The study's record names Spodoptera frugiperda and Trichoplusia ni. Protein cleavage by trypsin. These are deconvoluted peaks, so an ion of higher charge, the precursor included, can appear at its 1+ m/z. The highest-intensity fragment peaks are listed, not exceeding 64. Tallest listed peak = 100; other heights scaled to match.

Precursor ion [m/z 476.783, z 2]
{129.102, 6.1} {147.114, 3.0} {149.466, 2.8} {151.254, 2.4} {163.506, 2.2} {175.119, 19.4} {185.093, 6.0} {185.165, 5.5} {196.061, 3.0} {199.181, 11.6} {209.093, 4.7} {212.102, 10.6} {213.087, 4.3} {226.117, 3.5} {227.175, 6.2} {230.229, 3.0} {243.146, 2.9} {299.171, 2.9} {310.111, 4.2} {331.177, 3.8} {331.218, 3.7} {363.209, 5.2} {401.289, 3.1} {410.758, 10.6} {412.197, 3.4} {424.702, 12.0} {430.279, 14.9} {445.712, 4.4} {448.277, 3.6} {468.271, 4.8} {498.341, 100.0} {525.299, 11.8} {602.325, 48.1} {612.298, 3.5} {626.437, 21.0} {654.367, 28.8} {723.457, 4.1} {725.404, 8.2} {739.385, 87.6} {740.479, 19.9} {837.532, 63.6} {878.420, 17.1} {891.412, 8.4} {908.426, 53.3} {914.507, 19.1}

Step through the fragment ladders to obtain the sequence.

For the precursor at m/z 476.783 in charge state 2+, the neutral mass is 951.551 Da.

The y series is read from the C-terminus and starts from water plus a proton (19.018):
y1 175.119: +156.101 = R
y3 401.289: +226.170 = tentatively L/I + L/I
y4 498.341: +97.052 = P
y5 626.437: +128.096 = K
y6 740.479: +114.042 = N
y7 837.532: +97.053 = P
From the last y ion up to MH+: 115.03 = D

Sequence with mass gaps: DPNKP[gap 226.170]R.

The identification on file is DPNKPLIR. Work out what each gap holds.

226.170 = LI (calculated 226.168)
Calculated mass 951.550 Da; observed 951.551 Da.

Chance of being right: 99%
Explained peaks: 498.341 y(4), 837.532 y(7), 626.437 y(5), 740.479 y(6), 175.119 y(1), 410.758 y(7)-NH3++, 185.093 a(2), 468.271 p-NH3++, 213.087 b(2), 723.457 y(6)-NH3, 401.289 y(3)